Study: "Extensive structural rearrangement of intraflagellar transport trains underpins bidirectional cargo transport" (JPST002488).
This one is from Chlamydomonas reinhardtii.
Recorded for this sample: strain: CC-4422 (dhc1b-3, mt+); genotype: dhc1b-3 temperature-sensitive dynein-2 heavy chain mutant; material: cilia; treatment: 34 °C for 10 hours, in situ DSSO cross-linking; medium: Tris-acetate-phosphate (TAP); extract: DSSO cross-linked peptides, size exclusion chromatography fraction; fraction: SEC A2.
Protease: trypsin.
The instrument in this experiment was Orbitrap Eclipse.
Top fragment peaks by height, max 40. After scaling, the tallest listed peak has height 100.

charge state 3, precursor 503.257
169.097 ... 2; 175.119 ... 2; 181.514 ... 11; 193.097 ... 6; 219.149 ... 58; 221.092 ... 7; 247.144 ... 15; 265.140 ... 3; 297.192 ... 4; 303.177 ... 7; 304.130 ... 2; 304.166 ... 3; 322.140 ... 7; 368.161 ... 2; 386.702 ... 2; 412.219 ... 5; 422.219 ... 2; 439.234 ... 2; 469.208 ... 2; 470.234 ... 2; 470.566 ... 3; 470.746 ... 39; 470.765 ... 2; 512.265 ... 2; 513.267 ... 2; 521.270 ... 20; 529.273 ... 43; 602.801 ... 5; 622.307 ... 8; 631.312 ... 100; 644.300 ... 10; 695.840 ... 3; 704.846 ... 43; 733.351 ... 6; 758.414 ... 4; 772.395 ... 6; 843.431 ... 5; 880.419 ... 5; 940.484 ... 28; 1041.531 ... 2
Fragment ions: y1+ (175.119), y3+ (303.177), y5+ (529.273), y5++ (265.140), y6+ (644.300), y7+ (772.395), y7++ (386.702), y8+ (843.431), y8++ (422.219), y9+ (940.484), y9++ (470.746), y10+ (1041.531), y10++ (521.270), y11++ (602.801), y12++ (631.312), y13++ (704.846), y13+++ (470.234), b2+ (247.144), b3+ (304.166), y10-H2O++ (512.265), y12-H2O++ (622.307), y13-H2O++ (695.840), a2+ (219.149), PA internal (169.097), GY-CO internal (193.097), GY internal (221.092), PAK internal (297.192), GYT-H2O internal (304.130), GYT internal (322.140), FGY internal (368.161), PAKD internal (412.219), FGYT internal (469.208), y13+++ isotope (470.566)
Top hit: VFGYTPAKDPEGAR
How sure: almost certain, 99%
Elemental formula: C68H102N18O21 | Calculated monoisotopic mass: 1506.7467 Da | Matched intensity: 93% | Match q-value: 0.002 | Measured neutral mass: 1506.749 Da | Order not fixed by the main ion series: P10-E11, G12-A13